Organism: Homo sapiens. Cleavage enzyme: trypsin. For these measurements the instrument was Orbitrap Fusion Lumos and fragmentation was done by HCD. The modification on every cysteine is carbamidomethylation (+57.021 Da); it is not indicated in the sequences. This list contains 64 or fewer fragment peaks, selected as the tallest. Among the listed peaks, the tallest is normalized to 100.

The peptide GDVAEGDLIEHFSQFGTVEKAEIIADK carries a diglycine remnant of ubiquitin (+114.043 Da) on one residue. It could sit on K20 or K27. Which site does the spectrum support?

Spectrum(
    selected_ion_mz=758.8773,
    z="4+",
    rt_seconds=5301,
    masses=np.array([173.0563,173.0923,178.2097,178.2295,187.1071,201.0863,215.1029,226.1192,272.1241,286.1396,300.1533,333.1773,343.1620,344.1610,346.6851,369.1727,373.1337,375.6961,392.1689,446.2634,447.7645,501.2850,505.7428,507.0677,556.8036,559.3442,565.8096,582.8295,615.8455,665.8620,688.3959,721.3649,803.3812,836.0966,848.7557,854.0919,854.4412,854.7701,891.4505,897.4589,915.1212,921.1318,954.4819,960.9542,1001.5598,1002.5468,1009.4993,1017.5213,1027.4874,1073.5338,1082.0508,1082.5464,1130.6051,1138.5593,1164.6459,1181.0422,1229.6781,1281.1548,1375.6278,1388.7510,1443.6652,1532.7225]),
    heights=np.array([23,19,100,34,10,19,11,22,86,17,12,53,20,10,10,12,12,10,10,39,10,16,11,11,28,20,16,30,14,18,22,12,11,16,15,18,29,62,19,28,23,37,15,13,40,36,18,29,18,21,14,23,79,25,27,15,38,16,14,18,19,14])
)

y3 at 333.1773, y4 at 446.2634 and y6 at 688.3959 can be matched with the modification on K20, but not with it on K27. The peptide is GDVAEGDLIEHFSQFGTVEK(gg)AEIIADK, with the modification on K20.

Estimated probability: 0.99
Fragment annotation:
* 333.18 = y3
* 446.26 = y4
* 559.34 = y5
* 688.40 = y6
* 1001.56 = y8
* 501.29 = y8²⁺
* 1130.61 = y9
* 565.81 = y9²⁺
* 1229.68 = y10
* 665.86 = y11²⁺
* 1017.52 = y17²⁺
* 1082.05 = y18²⁺
* 1281.15 = y22²⁺
* 854.44 = y22³⁺
* 897.46 = y23³⁺
* 921.13 = y24³⁺
* 173.06 = b2
* 272.12 = b3
* 343.16 = b4
* 556.80 = y9-H2O²⁺
* 1073.53 = y18-NH3²⁺
* 173.09 = int. AE-CO
* 187.11 = int. DV-CO
* 201.09 = int. AE
* 215.10 = int. DV
* 286.14 = int. DVA
* 373.13 = int. AEGD
* 854.77 = y22³⁺ isotope
* 1082.55 = y18²⁺ isotope